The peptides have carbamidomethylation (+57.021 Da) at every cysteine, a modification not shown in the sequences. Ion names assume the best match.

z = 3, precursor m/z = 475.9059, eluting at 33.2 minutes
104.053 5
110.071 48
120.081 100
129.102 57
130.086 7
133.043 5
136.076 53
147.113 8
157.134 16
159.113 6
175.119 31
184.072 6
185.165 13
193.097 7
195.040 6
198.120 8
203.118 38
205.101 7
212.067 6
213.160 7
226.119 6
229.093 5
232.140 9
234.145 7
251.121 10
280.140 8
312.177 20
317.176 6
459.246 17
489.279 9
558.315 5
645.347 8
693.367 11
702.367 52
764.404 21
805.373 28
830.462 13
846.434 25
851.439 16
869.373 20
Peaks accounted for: imm. H at 110.071 | imm. F at 120.081 | imm. Y at 136.076 | y1+ at 175.119 | b2-NH3+ at 212.067 | b2+ at 229.093 | y2+ at 312.177 | y3+ at 459.246 | y4+ at 558.315 | y5+ at 645.347 | y6+ at 702.367 | y7+ at 830.462
Ranking:
#1 NNFGYKGSVFHR | very strong
Modifications: none
Calculated mass: 1424.6949 Da
Bonds covered: 8 of 11
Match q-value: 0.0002
Taxon: Schistosoma mansoni
Neutral mass: 1424.696 Da

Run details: organism=Schistosoma mansoni. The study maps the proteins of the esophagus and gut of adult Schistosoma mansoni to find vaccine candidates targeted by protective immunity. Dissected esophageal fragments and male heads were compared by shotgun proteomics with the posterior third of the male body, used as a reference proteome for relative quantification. Experimental condition: material: esophageal fragment; time: adult, 45 days after mouse infection. The peptides result from digestion with trypsin.